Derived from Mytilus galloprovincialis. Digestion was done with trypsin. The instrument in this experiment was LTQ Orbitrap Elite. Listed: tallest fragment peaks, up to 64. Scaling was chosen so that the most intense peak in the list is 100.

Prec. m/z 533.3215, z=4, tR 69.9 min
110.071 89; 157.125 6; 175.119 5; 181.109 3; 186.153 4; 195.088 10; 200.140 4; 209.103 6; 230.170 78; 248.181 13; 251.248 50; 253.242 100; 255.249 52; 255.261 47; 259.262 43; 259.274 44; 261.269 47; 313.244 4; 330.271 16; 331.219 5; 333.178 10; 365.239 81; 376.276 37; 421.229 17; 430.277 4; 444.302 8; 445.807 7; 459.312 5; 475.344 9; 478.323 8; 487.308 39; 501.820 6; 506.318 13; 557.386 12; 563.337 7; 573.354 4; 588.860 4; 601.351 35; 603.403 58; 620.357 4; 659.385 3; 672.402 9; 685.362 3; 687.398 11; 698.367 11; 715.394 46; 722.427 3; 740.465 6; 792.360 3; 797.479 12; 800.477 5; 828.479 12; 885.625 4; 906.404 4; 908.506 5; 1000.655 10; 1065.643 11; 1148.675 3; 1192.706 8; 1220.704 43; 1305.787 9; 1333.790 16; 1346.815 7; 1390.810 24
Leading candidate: (+229.16)-K(+229.16)ENNIYLGHAGVK(+229.16)
Assignment confidence: fairly confident, 90%
Calculated mass: 2129.2566 Da
Backbone bonds with an ion: 6 of 12
Order taken from the database: K1-Y6, A10-G11
Fragment assignments:
110.071 89 "Imm-H"; 157.125 6 "n/a"; 175.119 5 "n/a"; 181.109 3 "n/a"; 186.153 4 "n/a"; 195.088 10 "n/a"; 200.140 4 "n/a"; 209.103 6 "n/a"; 230.170 78 "whole tag"; 248.181 13 "n/a"; 251.248 50 "n/a"; 253.242 100 "n/a"; 255.249 52 "n/a"; 255.261 47 "n/a"; 259.262 43 "n/a"; 259.274 44 "n/a"; 261.269 47 "n/a"; 313.244 4 "n/a"; 330.271 16 "n/a"; 331.219 5 "n/a"; 333.178 10 "n/a"; 365.239 81 "n/a"; 376.276 37 "y1"; 421.229 17 "n/a"; 430.277 4 "n/a"; 444.302 8 "n/a"; 445.807 7 "n/a"; 459.312 5 "n/a"; 475.344 9 "y2"; 478.323 8 "n/a"; 487.308 39 "n/a"; 501.820 6 "n/a"; 506.318 13 "n/a"; 557.386 12 "n/a"; 563.337 7 "n/a"; 573.354 4 "n/a"; 588.860 4 "n/a"; 601.351 35 "n/a"; 603.403 58 "y4"; 620.357 4 "n/a"; 659.385 3 "n/a"; 672.402 9 "n/a"; 685.362 3 "n/a"; 687.398 11 "b8-NH3 2+"; 698.367 11 "n/a"; 715.394 46 "n/a"; 722.427 3 "n/a"; 740.465 6 "y5"; 792.360 3 "n/a"; 797.479 12 "y6"; 800.477 5 "n/a"; 828.479 12 "n/a"; 885.625 4 "n/a"; 906.404 4 "n/a"; 908.506 5 "n/a"; 1000.655 10 "n/a"; 1065.643 11 "precursor 2+"; 1148.675 3 "n/a"; 1192.706 8 "a6"; 1220.704 43 "b6"; 1305.787 9 "a7"; 1333.790 16 "b7"; 1346.815 7 "n/a"; 1390.810 24 "b8"